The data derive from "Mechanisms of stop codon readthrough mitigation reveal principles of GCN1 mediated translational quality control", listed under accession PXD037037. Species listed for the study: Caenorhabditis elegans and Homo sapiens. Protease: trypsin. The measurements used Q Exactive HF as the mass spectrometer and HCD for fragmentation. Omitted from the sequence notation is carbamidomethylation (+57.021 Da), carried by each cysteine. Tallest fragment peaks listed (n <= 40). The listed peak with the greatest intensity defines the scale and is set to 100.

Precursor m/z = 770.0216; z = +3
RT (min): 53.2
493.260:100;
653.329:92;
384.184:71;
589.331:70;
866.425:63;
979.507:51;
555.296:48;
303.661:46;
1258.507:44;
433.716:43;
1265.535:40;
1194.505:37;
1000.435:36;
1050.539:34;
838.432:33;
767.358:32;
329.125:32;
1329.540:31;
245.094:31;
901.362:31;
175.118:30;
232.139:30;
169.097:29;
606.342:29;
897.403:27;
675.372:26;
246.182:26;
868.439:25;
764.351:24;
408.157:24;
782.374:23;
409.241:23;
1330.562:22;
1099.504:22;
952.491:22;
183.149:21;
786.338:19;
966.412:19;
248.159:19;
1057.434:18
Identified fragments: 246.182 (y2 +VK); 409.241 (y3 +Y); 653.329 (y5 +PM[+15.9949]); 782.374 (y6 +E); 897.403 (y7 +D); 1057.434 (y8 +C); 1258.507 (y10 +SN); 1329.540 (y11 +A); 767.358 (b6); 384.184 (b6(2+)); 866.425 (b7 +V); 433.716 (b7(2+)); 979.507 (b8 +L); 1050.539 (b9 +A); 589.331 (y5-CH4SO); 1194.505 (y10-CH4SO); 1265.535 (y11-CH4SO); 838.432 (a7); 764.351 (precursor-NH3(3+)); 245.094 (PM[+15.9949] internal); 408.157 (PM[+15.9949]Y internal)
Best candidate: RQ[+0.9840]AHLCVLASNCDEPM[+15.9949]YVK, 0.35; else R[+0.9840]QAHLCVLASNCDEPM[+15.9949]YVK, 0.10
The fragments leave the site open.